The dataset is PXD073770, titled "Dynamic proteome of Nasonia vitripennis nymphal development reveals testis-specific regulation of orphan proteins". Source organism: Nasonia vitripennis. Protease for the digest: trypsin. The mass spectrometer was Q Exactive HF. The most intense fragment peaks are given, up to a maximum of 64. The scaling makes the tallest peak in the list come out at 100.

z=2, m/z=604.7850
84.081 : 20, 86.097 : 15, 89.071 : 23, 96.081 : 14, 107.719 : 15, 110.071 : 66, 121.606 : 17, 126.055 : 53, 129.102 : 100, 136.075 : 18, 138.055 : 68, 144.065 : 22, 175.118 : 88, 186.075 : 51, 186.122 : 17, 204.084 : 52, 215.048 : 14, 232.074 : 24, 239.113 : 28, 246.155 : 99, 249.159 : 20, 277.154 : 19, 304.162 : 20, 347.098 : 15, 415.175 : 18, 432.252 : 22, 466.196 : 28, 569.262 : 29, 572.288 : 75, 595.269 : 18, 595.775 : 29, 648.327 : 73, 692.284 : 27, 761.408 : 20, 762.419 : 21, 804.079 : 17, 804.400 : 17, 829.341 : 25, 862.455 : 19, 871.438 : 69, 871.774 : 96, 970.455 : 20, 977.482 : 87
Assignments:
m/z 84.081: K-NH3 immonium
m/z 86.097: L/I immonium
m/z 175.118: y1
m/z 232.074: b2
m/z 304.162: y2
m/z 347.098: b3
m/z 432.252: y3
m/z 569.262: y9++
m/z 595.775: prec-H2O++
m/z 648.327: y5
m/z 761.408: y6
m/z 862.455: y7
m/z 977.482: y8
Potential peptides:
#1 AC(+57.02)DTLTDKER: 0.99
Formula: C47H81N15O20S
Monoisotopic mass: 1207.5503 Da
Error: +4.3 ppm
Share of listed intensity explained: 29%
Bond coverage: 8 of 9
Source protein: Testin (100120273, A0A7M7HA25)
Protein's organism: Nasonia vitripennis
Measured neutral mass: 1207.555 Da